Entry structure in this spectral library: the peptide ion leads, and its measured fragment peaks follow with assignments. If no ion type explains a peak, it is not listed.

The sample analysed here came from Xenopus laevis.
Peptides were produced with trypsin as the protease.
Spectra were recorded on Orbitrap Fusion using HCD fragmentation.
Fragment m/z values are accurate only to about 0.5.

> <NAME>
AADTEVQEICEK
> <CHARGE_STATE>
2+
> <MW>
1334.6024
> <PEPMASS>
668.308
# m/z,相対強度,帰属
129.13,87,y1-H2O
143.12,66,b2
147.03,47,y1
258.13,52,b3
359.17,31,b4
375.21,32,y6 2+
379.04,30,y3
470.16,37,b5-H2O
488.23,30,b5
492.15,36,y4
588.21,30,y10-H2O 2+
749.39,53,y6
816.45,29,a8
848.37,100,y7
849.39,47,y7 isotope
977.45,63,y8
978.42,37,y8 isotope
1078.46,37,y9
1193.55,39,y10
1194.61,30,y10 isotope
$$$$
Certainty: 99%